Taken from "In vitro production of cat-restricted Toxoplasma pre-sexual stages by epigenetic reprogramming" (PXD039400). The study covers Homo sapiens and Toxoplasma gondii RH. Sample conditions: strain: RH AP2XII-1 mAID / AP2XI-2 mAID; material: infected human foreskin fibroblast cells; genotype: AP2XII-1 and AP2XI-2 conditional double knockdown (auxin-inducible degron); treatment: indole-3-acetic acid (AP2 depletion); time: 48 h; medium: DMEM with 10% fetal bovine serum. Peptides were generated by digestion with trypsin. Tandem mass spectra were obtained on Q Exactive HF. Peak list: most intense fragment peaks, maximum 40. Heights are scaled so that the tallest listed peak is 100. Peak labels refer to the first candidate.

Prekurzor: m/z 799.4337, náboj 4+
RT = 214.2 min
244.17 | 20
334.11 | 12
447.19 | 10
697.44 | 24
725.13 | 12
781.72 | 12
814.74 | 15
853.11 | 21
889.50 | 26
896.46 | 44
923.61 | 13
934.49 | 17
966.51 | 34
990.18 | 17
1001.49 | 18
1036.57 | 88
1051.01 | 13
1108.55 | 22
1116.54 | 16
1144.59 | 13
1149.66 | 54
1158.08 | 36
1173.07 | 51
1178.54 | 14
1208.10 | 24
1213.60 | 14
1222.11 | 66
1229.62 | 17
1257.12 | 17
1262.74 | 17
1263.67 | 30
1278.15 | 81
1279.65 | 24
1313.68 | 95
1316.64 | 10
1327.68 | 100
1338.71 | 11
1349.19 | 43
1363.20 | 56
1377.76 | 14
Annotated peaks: 896.46 (y25³⁺) | 966.51 (y27³⁺) | 1279.65 (y24²⁺) | 244.17 (y2) | 990.18 (y28³⁺) | 1213.60 (b23-H2O²⁺) | 725.13 (y27⁴⁺)
Rank 1: LLAPIETLVYRGDGDSGEQSEGRPVVLVPK
Reliability: 60%
Next best: n/a
Looks chimeric with: M[Oxidation]ADLLFDSNLTLVK/2 at m/z 798.42, with 334.11 (b3) | 447.19 (b4) | 889.50 (y8) | 1036.57 (y9) | 1149.66 (y10) | 1262.74 (y11) | 1377.76 (y12)